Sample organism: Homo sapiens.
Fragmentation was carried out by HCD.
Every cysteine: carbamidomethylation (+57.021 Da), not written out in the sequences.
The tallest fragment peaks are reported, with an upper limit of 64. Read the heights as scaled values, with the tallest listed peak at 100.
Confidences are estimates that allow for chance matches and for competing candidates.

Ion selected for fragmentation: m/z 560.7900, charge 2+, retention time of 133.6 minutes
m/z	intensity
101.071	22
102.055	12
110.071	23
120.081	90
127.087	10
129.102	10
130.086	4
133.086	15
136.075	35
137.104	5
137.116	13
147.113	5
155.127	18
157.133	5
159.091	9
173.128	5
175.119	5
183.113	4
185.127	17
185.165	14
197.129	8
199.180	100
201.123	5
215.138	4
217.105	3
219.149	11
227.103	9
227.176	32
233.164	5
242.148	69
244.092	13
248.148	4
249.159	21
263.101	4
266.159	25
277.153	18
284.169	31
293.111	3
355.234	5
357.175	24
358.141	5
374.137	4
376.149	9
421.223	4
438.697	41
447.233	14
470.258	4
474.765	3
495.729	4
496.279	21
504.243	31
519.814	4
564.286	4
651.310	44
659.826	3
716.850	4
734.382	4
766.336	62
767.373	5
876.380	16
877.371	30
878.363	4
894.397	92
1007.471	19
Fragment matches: 102.055 = Imm-E, 110.071 = Imm-H, 120.081 = Imm-F, 129.102 = y1-H2O, 130.086 = y1-NH3, 136.075 = Imm-Y, 147.113 = y1, 199.180 = a2, 227.176 = b2, 244.092 = int(EN), 266.159 = y2-H2O, 284.169 = y2, 357.175 = int(IEN), 438.697 = y7-H2O(2+), 447.233 = y3, 470.258 = b4, 495.729 = y8-NH3(2+), 504.243 = y8(2+), 651.310 = y5, 876.380 = y7-H2O, 877.371 = y7-NH3, 894.397 = y7, 1007.471 = y8
Suggested sequence: LIENFGYHK
Confidence: fairly high, 90%
Next best: none
Elemental formula: C53H77N13O14
Theoretical neutral mass: 1119.5713 Da
Precursor mass error: -5.2 ppm
Cleavages seen: 6 of 8